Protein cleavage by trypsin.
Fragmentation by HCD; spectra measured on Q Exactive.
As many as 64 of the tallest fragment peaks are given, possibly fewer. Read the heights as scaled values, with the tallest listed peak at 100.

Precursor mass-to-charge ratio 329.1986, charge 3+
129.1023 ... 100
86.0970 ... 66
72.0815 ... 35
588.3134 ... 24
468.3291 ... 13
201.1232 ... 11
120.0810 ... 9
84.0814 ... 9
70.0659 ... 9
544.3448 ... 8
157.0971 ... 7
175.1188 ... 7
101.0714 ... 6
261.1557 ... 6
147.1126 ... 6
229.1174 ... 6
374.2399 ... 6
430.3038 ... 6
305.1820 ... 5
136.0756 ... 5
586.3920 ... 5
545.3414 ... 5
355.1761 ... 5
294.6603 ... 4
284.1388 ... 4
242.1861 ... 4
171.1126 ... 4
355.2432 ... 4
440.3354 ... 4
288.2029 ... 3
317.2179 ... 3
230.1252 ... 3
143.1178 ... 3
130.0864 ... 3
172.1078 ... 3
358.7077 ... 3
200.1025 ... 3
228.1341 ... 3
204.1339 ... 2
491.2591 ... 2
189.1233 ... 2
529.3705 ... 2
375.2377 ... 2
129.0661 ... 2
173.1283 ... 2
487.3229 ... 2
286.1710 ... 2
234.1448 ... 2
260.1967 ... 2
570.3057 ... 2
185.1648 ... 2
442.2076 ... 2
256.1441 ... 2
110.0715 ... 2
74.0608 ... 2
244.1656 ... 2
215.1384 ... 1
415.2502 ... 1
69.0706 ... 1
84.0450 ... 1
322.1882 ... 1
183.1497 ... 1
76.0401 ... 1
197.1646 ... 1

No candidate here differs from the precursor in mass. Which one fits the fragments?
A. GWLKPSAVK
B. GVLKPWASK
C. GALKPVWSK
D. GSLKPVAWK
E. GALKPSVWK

Select B (GVLKPWASK). b and y ions that find a matching peak: 3 for A, 10 for B, 4 for C, 2 for D and 3 for E.

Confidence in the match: very strong, 99%
Peak identities: 70.0659 = imm. P | 72.0815 = imm. V | 74.0608 = y1++ | 84.0814 = imm. K-NH3 | 86.0970 = imm. L/I | 129.1023 = a2+ | 130.0864 = y1-NH3+ | 147.1126 = y1+ | 157.0971 = b2+ | 234.1448 = y2+ | 242.1861 = a3+ | 256.1441 = PW-CO internal | 284.1388 = PW internal | 294.6603 = y5++ | 305.1820 = y3+ | 355.1761 = PWA internal | 358.7077 = y6++ | 415.2502 = y7++ | 442.2076 = PWAS internal | 491.2591 = y4+ | 570.3057 = y5-H2O+ | 588.3134 = y5+
Likely also present: AGVLGLK [z=2] - 129.0661 = b2+ | 228.1341 = b3+ | 260.1967 = y2+ | 317.2179 = y3+ | 430.3038 = y4+ | 529.3705 = y5+ | 586.3920 = y6+